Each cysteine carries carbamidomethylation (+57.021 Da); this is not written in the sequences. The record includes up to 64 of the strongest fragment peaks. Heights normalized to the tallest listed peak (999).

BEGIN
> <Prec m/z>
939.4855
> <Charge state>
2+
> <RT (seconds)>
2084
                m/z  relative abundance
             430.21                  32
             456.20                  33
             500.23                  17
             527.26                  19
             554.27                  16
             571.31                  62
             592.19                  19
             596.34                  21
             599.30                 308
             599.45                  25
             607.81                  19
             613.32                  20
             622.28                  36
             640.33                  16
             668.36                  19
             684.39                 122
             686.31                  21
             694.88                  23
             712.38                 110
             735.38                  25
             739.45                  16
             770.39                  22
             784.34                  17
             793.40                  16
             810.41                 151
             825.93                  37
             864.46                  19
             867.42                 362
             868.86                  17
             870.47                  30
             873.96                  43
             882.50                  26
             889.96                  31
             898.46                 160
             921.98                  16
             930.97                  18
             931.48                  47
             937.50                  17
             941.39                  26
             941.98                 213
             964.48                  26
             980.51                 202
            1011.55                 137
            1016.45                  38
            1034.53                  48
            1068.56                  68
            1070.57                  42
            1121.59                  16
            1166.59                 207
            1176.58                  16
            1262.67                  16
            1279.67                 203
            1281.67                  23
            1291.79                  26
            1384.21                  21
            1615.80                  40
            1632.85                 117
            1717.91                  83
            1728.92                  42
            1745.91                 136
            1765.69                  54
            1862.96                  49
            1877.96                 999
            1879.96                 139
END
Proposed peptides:
#1 VEEAGLIWIGPTHQTIN (high, 99%)
Elemental formula: C85H132N22O26
Share of listed intensity explained: 73%
Bond coverage: 8 of 16
From protein: Pyruvate carboxylase (PDIGIT_LOCUS14674, A0A9W4UVI6)
Protein's organism: Periconia digitata
Observed mass: 1876.956 Da
Cleavage: one end was not made by the enzyme
Explained peaks:
  810.41 y7
  867.42 y8
  980.51 y9
  1166.59 y10
  1279.67 y11
  640.33 y11++
  889.96 y16++
  599.30 b6
  712.38 b7
  898.46 b8
  1011.55 b9
  1068.56 b10
  1632.85 b15
  1745.91 b16
  793.40 y7-NH3
  1262.67 y11-NH3
  1615.80 b15-NH3
  1728.92 b16-NH3
  864.46 b16-H2O++
  571.31 a6
  684.39 a7
  870.47 a8
  1717.91 a16
  930.97 prec-NH3++
  1877.96 prec

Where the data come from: Taxonomy: Periconia digitata. Proteomic data were generated to support genome annotation of the fungus Periconia digitata, grown in several liquid media. Mycelium proteins were extracted sequentially with different buffers and analysed by LC-MS/MS. Conditions of this sample: strain: Y3 (CNCM I-4278); material: mycelium. Peptides were produced with trypsin as the protease. Which instrument? timsTOF Pro.